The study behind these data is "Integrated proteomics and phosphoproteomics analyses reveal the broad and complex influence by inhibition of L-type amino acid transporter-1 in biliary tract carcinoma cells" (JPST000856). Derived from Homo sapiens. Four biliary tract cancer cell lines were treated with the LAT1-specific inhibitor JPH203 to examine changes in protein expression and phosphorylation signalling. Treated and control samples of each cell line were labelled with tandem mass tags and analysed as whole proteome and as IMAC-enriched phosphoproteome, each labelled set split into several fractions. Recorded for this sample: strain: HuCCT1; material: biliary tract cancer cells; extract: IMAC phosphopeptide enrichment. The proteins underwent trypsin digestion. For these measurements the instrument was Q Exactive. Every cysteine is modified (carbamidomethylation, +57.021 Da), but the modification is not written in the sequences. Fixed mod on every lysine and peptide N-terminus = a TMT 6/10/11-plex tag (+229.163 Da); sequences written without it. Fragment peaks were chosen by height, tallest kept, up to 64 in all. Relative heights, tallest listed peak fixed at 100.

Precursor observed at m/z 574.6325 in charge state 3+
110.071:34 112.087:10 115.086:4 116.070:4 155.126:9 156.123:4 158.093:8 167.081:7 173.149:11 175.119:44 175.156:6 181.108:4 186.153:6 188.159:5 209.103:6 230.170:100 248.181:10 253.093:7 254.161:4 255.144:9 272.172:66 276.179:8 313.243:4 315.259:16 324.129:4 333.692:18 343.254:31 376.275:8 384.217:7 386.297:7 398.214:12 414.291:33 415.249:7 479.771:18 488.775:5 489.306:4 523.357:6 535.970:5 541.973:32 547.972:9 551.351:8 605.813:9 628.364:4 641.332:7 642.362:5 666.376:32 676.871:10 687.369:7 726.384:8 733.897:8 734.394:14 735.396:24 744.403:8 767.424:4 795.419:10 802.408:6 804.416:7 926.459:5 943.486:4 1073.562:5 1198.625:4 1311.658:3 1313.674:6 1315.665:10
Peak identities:
y1 +R 175.119
y2 +P 272.172
b1 +L 343.254
b2 +A 414.291
b3 +H 551.351
b3²⁺ 276.179
b4 +D 666.376
b4²⁺ 333.692
b5 +E 795.419
b5²⁺ 398.214
b6 +M 926.459
b7²⁺ +K 642.362
y1-NH3 158.093
y2-H2O 254.161
y2-NH3 255.144
y5-H3PO4²⁺ 415.249
y6-H3PO4²⁺ 479.771
y7-H3PO4 1073.562
y8-H3PO4²⁺ 605.813
y9-H3PO4²⁺ 641.332
b8-H3PO4²⁺ 676.871
a1 315.259
a2 386.297
a3 523.357
a5 767.424
parent-H3PO4³⁺ 541.973
int AH-CO 181.108
int AH 209.103
int HD 253.093
int AHD 324.129
int MK 489.306
immonium H 110.071
immonium R-NH3 112.087
cleaved tag 230.170
Shortlist:
1. LAHDEMKS(ph)PR (99%)
Theoretical neutral mass: 1720.8737 Da
Share of listed intensity explained: 73%
Bond coverage: 9 of 9
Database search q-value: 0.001
Specificity: one end was not made by the enzyme